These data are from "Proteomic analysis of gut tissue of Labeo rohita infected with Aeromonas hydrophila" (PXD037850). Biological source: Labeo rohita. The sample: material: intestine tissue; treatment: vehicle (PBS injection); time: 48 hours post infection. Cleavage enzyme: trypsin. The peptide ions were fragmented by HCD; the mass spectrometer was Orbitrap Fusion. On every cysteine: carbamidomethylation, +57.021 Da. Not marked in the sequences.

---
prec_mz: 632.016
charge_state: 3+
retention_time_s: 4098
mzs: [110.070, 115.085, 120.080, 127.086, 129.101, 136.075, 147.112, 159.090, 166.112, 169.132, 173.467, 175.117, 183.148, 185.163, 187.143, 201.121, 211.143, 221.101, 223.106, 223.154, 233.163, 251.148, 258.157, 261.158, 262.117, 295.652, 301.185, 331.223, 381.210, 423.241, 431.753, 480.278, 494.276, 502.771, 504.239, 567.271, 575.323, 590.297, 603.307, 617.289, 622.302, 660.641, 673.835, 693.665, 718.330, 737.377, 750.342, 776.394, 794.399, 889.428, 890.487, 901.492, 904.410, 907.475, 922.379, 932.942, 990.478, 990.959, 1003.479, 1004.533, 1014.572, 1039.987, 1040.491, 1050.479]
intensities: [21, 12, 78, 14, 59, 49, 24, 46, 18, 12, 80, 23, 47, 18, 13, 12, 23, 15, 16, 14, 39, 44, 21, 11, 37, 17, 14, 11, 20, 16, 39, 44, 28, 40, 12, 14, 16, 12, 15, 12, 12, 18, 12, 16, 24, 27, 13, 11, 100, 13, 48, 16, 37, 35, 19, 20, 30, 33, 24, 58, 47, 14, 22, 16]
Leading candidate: KLDKEYLPIGGLADFSK - very likely, 90%
Molecular formula: C88H140N20O26
Monoisotopic mass: 1893.0248 Da
Backbone bonds with an ion: 7 of 16
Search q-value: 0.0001
Neutral mass: 1893.026 Da
Residues whose order the peaks leave open: K1-L7, G11-L12, A13-D14, F15-S16
Marked peaks: y8 at 794.399; immonium F at 120.080; y1-H2O at 129.101; y10 at 1004.533; immonium Y at 136.075; b7 at 890.487; y10^2+ at 502.771; y9 at 907.475; b8^2+ at 494.276; y7 at 737.377; y1 at 147.112; y3 at 381.210; y5 at 567.271; y8-H2O at 776.394
Probable second peptide in the scan: FNVWDVGGQDK [z=2] - b2 at 262.117; y5 at 504.239; y6 at 603.307; y7 at 718.330; y8 at 904.410; y9 at 1003.479